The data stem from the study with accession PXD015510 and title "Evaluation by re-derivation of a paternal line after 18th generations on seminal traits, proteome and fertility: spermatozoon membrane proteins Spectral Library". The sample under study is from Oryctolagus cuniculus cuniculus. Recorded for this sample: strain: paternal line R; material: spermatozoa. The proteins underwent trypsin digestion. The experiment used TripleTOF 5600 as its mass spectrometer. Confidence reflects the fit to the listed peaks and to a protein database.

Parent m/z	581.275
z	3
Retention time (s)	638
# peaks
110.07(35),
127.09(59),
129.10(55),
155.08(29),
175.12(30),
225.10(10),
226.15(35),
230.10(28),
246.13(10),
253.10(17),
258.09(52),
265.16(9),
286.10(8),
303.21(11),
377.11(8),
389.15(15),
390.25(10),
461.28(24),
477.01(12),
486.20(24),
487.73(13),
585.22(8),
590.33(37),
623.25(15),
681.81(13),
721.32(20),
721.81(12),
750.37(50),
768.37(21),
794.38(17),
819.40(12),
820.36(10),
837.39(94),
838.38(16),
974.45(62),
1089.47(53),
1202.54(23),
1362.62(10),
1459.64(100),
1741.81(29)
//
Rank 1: GPKPC(cam)LDHSC(cam)EASKR 0.99
Formula: C70H116N24O24S2 | Monoisotopic mass: 1740.8036 Da | Bonds covered: 13 of 14 | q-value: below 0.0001 | Species: Oryctolagus cuniculus
Fragment matches:
* 175.12 = y1+
* 303.21 = y2+
* 390.25 = y3+
* 461.28 = y4+
* 590.33 = y5+
* 750.37 = y6+
* 837.39 = y7+
* 974.45 = y8+
* 487.73 = y8++
* 1089.47 = y9+
* 1202.54 = y10+
* 681.81 = y11++
* 1459.64 = y12+
* 794.38 = y13++
* 155.08 = b2+
* 768.37 = b7+
* 820.36 = y7-NH3+
* 721.32 = y12-H2O++
* 721.81 = y12-NH3++
* 265.16 = b3-H2O+
* 127.09 = a2+
* 1741.81 = precursor+
* 225.10 = int HS
* 226.15 = int PK
* 253.10 = int DH
* 258.09 = int PC(cam)
* 377.11 = int SC(cam)E
* 486.20 = int PC(cam)LD
* 110.07 = imm(H)